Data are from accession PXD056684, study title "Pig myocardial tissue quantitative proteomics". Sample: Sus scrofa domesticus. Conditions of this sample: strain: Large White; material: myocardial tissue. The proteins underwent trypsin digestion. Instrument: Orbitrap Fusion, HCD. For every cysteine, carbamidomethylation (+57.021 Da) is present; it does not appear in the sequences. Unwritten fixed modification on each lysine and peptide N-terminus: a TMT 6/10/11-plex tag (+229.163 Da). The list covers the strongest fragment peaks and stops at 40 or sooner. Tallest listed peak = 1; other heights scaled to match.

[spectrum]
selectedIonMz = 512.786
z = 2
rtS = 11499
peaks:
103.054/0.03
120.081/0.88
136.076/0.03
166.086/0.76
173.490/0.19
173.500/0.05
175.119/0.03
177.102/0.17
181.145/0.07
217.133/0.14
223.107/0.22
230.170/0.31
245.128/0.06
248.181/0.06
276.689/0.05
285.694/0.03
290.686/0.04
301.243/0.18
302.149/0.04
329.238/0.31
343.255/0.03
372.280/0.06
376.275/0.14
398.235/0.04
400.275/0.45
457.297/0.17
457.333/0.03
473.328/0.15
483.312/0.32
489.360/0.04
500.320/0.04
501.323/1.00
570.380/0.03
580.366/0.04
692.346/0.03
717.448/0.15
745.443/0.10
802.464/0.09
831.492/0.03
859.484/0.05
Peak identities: 120.081 (imm F), 166.086 (y1), 217.133 (PF-CO internal), 223.107 (y2), 230.170 (intact tag), 245.128 (PF internal), 301.243 (a1), 302.149 (PFG internal), 329.238 (b1), 372.280 (a2), 400.275 (b2), 473.328 (a3), 483.312 (b3-H2O), 501.323 (b3), 580.366 (b4-H2O), 717.448 (a5), 745.443 (b5), 802.464 (b6), 831.492 (a7), 859.484 (b7)
Peptide call: VATPFGGF
Probability correct: 99%
Mods: only the fixed ones
Molecular formula: C47[13C]4H74N9[15N]O12
Theoretical neutral mass: 1023.5592 Da
Cleavages seen: 6 of 7
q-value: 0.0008
Measured neutral mass: 1023.557 Da
Order not fixed by the main ion series: P4-F5